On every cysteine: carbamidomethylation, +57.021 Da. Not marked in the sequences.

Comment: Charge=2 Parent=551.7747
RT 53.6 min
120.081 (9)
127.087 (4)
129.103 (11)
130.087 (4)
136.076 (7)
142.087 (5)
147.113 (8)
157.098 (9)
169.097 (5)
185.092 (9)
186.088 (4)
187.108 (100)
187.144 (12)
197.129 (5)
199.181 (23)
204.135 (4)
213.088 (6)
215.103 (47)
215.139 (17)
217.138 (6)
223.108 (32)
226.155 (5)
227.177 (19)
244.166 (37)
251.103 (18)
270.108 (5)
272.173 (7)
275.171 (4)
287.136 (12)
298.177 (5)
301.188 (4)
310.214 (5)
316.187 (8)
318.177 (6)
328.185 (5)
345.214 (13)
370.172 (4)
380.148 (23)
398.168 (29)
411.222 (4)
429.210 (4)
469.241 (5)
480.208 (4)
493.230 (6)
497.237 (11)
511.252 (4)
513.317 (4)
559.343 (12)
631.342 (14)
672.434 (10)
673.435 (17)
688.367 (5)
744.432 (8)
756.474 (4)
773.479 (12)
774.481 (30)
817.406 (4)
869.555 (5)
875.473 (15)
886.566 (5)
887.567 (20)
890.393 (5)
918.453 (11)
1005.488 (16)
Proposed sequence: PSTEELQGNK
Chance of being right: 0.90
PTMs: none
Chemical formula: C45H75N13O19
Monoisotopic mass: 1101.5302 Da
Explained intensity: 11%
Bond coverage: 6 of 9
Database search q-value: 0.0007
Peptide ends: one end was not made by the enzyme
Order not fixed by the main ion series: E5-Q7, G8-N9
Peak annotations:
120.081 (9) [?]
127.087 (4) [?]
129.103 (11) [y1-H2O]
130.087 (4) [y1-NH3]
136.076 (7) [?]
142.087 (5) [?]
147.113 (8) [y1]
157.098 (9) [a2]
169.097 (5) [?]
185.092 (9) [b2]
186.088 (4) [?]
187.108 (100) [?]
187.144 (12) [?]
197.129 (5) [?]
199.181 (23) [?]
204.135 (4) [?]
213.088 (6) [?]
215.103 (47) [?]
215.139 (17) [?]
217.138 (6) [?]
223.108 (32) [?]
226.155 (5) [?]
227.177 (19) [?]
244.166 (37) [?]
251.103 (18) [?]
270.108 (5) [?]
272.173 (7) [?]
275.171 (4) [?]
287.136 (12) [?]
298.177 (5) [?]
301.188 (4) [?]
310.214 (5) [?]
316.187 (8) [?]
318.177 (6) [y3]
328.185 (5) [?]
345.214 (13) [?]
370.172 (4) [?]
380.148 (23) [?]
398.168 (29) [?]
411.222 (4) [?]
429.210 (4) [y4-NH3]
469.241 (5) [?]
480.208 (4) [?]
493.230 (6) [?]
497.237 (11) [?]
511.252 (4) [?]
513.317 (4) [?]
559.343 (12) [?]
631.342 (14) [?]
672.434 (10) [?]
673.435 (17) [?]
688.367 (5) [y6]
744.432 (8) [?]
756.474 (4) [?]
773.479 (12) [?]
774.481 (30) [?]
817.406 (4) [y7]
869.555 (5) [?]
875.473 (15) [?]
886.566 (5) [?]
887.567 (20) [?]
890.393 (5) [?]
918.453 (11) [y8]
1005.488 (16) [y9]

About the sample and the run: Species: Homo sapiens. Proteolysis: trypsin. The spectra come from Q Exactive, and fragmentation was by HCD.